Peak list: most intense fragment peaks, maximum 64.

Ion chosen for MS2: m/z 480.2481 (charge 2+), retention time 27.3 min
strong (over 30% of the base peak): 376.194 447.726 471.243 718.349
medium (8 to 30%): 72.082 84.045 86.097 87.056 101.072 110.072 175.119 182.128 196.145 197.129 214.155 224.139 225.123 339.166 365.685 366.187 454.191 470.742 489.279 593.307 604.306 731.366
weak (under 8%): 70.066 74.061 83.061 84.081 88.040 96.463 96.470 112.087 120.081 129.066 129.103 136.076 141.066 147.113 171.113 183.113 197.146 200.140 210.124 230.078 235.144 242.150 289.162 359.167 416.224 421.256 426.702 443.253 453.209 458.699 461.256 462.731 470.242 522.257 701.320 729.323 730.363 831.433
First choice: QLNDISNR
Est. probability: 0.99
Could also be: none close
Formula: C38H66N14O15
Cleavages seen: 7 of 7
Species: Pristionchus pacificus
Observed mass: 958.482 Da
Peak identities: immonium Q-NH3 84.045 | immonium L/I 86.097 | immonium N 87.056 | immonium D 88.040 | a1 101.072 | immonium R-NH3 112.087 | y1 175.119 | a2 214.155 | b2-H2O 224.139 | b2-NH3 225.123 | internal-ND 230.078 | b2 242.150 | y2 289.162 | b3-NH3 339.166 | y3-NH3 359.167 | y3 376.194 | y7++ 416.224 | b4-H2O 453.209 | b4-NH3 454.191 | prec-H2O++ 471.243 | y4 489.279 | y5 604.306 | y6-NH3 701.320 | y6 718.349 | y7 831.433

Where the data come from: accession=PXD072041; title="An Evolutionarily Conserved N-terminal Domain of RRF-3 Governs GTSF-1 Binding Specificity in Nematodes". Organisms in this study: Caenorhabditis briggsae and Pristionchus pacificus. Conditions of this sample: material: whole animals (gravid adults); genotype: wild type; treatment: IgG control (rabbit IgG); time: adult; extract: immunoprecipitation. Cleavage enzyme: trypsin. MS/MS on Q Exactive Plus, fragmentation by HCD.